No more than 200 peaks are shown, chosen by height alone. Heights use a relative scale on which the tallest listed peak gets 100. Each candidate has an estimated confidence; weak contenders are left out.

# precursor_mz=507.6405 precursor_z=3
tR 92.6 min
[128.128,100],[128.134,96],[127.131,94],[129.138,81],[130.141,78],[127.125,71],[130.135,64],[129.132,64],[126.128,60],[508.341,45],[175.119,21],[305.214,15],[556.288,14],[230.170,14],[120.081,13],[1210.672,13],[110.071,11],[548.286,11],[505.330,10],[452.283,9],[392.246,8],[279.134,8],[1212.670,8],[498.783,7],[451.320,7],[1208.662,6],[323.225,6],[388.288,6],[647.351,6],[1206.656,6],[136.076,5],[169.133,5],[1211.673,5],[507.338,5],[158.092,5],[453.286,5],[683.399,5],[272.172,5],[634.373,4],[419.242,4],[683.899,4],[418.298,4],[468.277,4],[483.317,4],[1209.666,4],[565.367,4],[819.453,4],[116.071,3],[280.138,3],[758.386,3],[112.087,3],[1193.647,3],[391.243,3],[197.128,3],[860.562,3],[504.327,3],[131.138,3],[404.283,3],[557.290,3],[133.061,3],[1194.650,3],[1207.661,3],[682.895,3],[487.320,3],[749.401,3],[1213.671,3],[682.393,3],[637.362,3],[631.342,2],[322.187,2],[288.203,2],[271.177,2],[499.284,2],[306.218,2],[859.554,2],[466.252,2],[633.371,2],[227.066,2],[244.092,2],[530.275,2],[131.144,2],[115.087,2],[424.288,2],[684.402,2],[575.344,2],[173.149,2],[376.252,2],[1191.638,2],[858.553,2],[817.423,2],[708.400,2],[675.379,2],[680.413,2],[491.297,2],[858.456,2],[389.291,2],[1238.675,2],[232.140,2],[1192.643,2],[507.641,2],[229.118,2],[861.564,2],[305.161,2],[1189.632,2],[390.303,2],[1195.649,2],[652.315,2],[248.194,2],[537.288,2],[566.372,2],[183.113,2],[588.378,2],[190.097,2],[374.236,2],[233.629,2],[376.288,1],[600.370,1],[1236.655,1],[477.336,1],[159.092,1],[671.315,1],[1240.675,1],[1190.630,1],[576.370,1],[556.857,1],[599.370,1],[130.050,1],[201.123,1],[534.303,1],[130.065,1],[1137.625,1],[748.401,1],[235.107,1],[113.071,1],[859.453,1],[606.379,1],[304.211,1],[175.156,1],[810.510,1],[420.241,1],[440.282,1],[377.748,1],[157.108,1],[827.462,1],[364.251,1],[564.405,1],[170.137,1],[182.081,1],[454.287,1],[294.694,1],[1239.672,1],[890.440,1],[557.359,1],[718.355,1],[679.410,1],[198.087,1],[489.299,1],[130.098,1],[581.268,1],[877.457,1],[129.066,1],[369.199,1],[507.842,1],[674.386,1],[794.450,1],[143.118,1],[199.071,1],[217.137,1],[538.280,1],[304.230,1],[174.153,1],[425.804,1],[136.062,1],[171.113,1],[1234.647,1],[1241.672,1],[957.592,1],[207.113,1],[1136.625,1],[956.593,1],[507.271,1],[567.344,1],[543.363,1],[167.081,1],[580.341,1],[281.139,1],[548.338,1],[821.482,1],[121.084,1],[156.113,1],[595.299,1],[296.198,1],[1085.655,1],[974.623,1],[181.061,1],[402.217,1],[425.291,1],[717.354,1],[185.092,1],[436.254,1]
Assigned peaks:
mz,ion
175.119,y1 +R
322.187,y2 +F
556.288,y4 +FS
671.315,y5 +D
418.298,b1 +[+304.2071]-L
425.804,b2^2+ +K[+304.2071]
483.317,b3^2+ +D
556.857,b4^2+ +F
600.370,b5^2+ +S
157.108,y1-H2O
158.092,y1-NH3
305.161,y2-NH3
538.280,y4-H2O
548.338,b4-NH3^2+
390.303,a1
507.641,prec^3+
112.087,imm(R-NH3)
120.081,imm(F)
305.214,intact tag
126.128,reporter ion
127.125,reporter ion
127.131,reporter ion
128.128,reporter ion
128.134,reporter ion
129.132,reporter ion
129.138,reporter ion
130.135,reporter ion
130.141,reporter ion
131.138,reporter ion
131.144,reporter ion
121.084,imm(F) isotope
306.218,intact tag isotope
557.290,y4 isotope
557.359,b4^2+ isotope
Assignment: [+304.2071]-LK[+304.2071]DFSFR (prob. 99%)
Monoisotopic mass: 1519.9008 Da
Backbone bonds with an ion: 6 of 6
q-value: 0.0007
Source protein: Lysosomal acid phosphatase (ACP2, P11117)
Position in protein: 235-241
Protein's organism: Homo sapiens
Another precursor seems to contribute: [+304.2071]-SLEDQVEMLR (3+), giving y2 288.203, y3 419.242, b2 505.330, y4 548.286, b3 634.373, y5 647.351, b4 749.401, b5 877.457, y7 890.440

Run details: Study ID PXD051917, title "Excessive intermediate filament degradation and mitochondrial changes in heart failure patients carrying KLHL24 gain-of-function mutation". The biological source of the sample is Homo sapiens. Proteolytic enzyme: trypsin. How were the spectra acquired? On Orbitrap Exploris 480, using HCD.